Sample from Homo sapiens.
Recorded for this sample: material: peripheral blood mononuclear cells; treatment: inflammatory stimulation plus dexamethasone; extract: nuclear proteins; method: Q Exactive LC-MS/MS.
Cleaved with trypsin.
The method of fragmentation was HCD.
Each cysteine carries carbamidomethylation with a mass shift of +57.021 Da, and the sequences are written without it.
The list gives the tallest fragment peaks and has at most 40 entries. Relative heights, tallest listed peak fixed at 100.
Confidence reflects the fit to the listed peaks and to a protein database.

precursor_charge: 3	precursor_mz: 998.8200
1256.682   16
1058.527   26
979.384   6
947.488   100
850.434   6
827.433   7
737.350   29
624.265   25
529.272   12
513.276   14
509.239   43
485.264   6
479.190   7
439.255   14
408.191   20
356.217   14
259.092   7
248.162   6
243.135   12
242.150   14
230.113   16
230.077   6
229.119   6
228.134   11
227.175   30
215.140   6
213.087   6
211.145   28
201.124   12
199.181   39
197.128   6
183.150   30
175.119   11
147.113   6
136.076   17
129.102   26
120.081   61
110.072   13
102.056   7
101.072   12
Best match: LLEETQLDMNEFDNLLQPIIDTCTK with an M+1 precursor (0.70) / LLEETQLDMNEFDN(+0.98)LLQPIIDTCTK (0.05) / LLEETQLDMN(+0.98)EFDNLLQPIIDTCTK (0.05)
Protein match: Calcium homeostasis endoplasmic reticulum protein (CHERP, Q8IWX8) | Species: Homo sapiens
Assigned peaks for the first candidate:
1256.682   16 <n/a>
1058.527   26 <y9-NH3>
979.384   6 <n/a>
947.488   100 <y8>
850.434   6 <y7>
827.433   7 <n/a>
737.350   29 <y6>
624.265   25 <y5>
529.272   12 <y9-H2O++>
513.276   14 <n/a>
509.239   43 <y4>
485.264   6 <b4>
479.190   7 <n/a>
439.255   14 <int. PIID>
408.191   20 <y3>
356.217   14 <b3>
259.092   7 <int. EE>
248.162   6 <y2>
243.135   12 <int. LE>
242.150   14 <int. QL>
230.113   16 <int. TQ>
230.077   6 <int. DN>
229.119   6 <int. LD>
228.134   11 <int. NL>
227.175   30 <b2>
215.140   6 <int. LE-CO>
213.087   6 <n/a>
211.145   28 <int. PI>
201.124   12 <int. LD-CO>
199.181   39 <a2>
197.128   6 <n/a>
183.150   30 <int. PI-CO>
175.119   11 <n/a>
147.113   6 <y1>
136.076   17 <n/a>
129.102   26 <y1-H2O>
120.081   61 <immonium F>
110.072   13 <n/a>
102.056   7 <immonium E>
101.072   12 <immonium Q>